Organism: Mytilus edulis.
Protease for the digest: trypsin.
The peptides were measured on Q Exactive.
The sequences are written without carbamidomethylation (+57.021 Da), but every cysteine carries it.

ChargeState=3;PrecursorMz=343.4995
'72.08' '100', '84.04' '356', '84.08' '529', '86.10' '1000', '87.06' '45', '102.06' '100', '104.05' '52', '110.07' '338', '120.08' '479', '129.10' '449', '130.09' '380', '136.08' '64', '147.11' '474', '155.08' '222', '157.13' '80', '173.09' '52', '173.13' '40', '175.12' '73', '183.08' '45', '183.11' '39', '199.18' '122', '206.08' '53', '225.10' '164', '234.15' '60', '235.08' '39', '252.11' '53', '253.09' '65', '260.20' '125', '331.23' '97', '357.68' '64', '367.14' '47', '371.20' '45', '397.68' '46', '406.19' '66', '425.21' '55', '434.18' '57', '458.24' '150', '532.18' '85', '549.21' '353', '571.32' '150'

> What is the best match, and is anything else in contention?
EANHDMALK 99%

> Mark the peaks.
147.11 -> y1+, 260.20 -> y2+, 331.23 -> y3+, 357.68 -> y6++, 129.10 -> y1-H2O+, 130.09 -> y1-NH3+, 406.19 -> y7-NH3++, 183.08 -> b2-H2O+, 434.18 -> b4-H2O+, 549.21 -> b5-H2O+, 102.06 -> a1+, 173.09 -> a2+, 225.10 -> int. HD-CO, 252.11 -> int. NH, 253.09 -> int. HD, 367.14 -> int. NHD, 84.04 -> immonium E-H2O, 84.08 -> immonium K-NH3, 86.10 -> immonium L/I, 87.06 -> immonium N, 104.05 -> immonium M, 110.07 -> immonium H

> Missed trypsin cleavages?
Missed cleavages: none.

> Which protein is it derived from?
glutamate-5-semialdehyde dehydrogenase (MEDL_37735, A0A8S3SSL5), residues 328 to 336 (not unique: other genes encoding it, 1).

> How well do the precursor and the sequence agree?
Using the theoretical m/z of 343.4992, one obtains an error of +1.0 ppm.